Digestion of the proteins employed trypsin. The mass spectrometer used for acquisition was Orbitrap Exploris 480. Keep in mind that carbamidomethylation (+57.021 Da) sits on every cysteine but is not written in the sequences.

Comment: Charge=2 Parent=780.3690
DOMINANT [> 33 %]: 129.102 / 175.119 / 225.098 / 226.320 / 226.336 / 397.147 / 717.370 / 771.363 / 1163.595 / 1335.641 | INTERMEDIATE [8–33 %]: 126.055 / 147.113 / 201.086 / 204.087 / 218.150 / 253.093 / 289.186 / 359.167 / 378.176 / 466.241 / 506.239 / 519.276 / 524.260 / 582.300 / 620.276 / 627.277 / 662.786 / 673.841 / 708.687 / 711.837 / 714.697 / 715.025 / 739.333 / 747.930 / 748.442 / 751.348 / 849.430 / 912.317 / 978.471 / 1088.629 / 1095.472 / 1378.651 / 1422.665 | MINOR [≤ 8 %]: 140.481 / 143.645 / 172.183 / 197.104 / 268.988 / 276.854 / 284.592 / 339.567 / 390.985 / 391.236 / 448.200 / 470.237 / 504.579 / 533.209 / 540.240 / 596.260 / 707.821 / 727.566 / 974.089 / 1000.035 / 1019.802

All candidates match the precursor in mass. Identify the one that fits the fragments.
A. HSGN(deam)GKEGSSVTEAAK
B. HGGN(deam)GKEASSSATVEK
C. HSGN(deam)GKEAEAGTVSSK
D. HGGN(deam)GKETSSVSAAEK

Candidate A.

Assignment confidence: firm, 99%
Matched peaks:
m/z 225.10: b2
m/z 771.36: p-H2O^2+
m/z 397.15: b4
m/z 129.10: y1-H2O
m/z 1163.60: y12
m/z 1335.64: y14
m/z 218.15: y2
m/z 1422.67: y15
m/z 711.84: y15^2+
m/z 147.11: y1
m/z 289.19: y3
m/z 849.43: y9
m/z 519.28: y5
m/z 978.47: y10
m/z 582.30: y12^2+
m/z 662.79: b14-H2O^2+
m/z 627.28: b13-H2O^2+
m/z 197.10: a2